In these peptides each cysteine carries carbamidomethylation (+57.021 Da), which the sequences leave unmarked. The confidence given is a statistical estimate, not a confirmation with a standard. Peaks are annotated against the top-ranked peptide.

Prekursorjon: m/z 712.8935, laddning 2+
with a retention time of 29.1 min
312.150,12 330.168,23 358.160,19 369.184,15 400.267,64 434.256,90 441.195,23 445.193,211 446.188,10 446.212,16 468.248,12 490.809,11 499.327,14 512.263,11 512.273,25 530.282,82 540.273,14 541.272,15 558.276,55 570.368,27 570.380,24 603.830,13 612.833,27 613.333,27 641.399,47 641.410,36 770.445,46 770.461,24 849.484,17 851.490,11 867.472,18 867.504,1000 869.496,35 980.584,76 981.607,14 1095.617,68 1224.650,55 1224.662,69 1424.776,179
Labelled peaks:
- 400.27: y(3)
- 570.37: y(5)
- 641.41: y(6)
- 770.45: y(7)
- 867.50: y(8)
- 434.26: y(8)^2
- 980.58: y(9)
- 1095.62: y(10)
- 1224.66: y(11)
- 612.83: y(11)^2
- 330.17: b(3)
- 445.19: b(4)
- 558.28: b(5)
- 603.83: y(11)-18^2
- 540.27: b(5)-18
- 530.28: a(5)
- 1424.78: p
- 358.16: int Q(deam)DI
- 468.25: int PEAAV
- 613.33: y(11)^2 isotope
Rank 1: TVQ(deam)DIPEAAVKPR
Match probability: 0.99
Modified residues: deamidation on Q3
Formula: C62H105N17O21
Monoisotopic mass: 1423.7671 Da
Precursor error: +3.8 ppm
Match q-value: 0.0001
From protein: Gliding motility lipoprotein GldK (gldK, A0A3M7L8S6)

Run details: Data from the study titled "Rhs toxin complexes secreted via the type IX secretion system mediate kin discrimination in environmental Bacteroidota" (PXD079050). Biological source: Chryseobacterium nematophagum. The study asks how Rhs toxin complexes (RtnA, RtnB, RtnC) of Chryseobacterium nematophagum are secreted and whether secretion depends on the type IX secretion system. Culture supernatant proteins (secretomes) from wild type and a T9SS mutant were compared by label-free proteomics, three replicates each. Conditions of this sample: material: culture supernatant (secreted proteins); genotype: wild type; time: overnight culture; extract: TCA precipitation. The digesting enzyme was trypsin. Instrument used: timsTOF HT.